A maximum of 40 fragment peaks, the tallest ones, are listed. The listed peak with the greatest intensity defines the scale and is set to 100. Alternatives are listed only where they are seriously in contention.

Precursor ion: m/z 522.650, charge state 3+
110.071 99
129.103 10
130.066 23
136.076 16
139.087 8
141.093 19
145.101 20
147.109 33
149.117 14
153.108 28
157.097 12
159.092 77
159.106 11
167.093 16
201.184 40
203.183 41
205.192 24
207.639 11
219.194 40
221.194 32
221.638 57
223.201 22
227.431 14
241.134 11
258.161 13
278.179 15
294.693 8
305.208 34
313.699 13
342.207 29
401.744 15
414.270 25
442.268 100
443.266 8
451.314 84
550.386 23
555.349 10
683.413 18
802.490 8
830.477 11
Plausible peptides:
#1 [iTRAQ8plex]-HIAGFWVK[iTRAQ8plex] - 99%
Mods: an iTRAQ 8-plex tag on the N-terminus and an iTRAQ 8-plex tag on K8
Formula: C62[13C]14H116N18[15N]2O15
Theoretical neutral mass: 1564.9339 Da
Cleavages seen: 7 of 7
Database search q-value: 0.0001
Precursor neutral mass: 1564.928 Da
Stretches of unproven order: none
Marked peaks: 442.268 -> b1; 110.071 -> Imm-H; 451.314 -> y1; 159.092 -> Imm-W; 221.638 -> b1^2; 305.208 -> intact tag; 342.207 -> b4^2; 414.270 -> a1; 550.386 -> y2; 683.413 -> b4; 278.179 -> b2^2; 313.699 -> b3^2; 830.477 -> b5; 555.349 -> b2

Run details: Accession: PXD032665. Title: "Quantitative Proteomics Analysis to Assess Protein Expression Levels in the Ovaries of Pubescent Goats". Organism: Capra hircus. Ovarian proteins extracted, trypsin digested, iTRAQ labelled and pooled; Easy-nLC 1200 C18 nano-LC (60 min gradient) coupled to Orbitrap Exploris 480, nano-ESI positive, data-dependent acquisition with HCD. Experimental condition: strain: Anhui white goat; material: ovary; itraq mix: prepubertal and pubertal ovaries. Digestion of the proteins employed trypsin.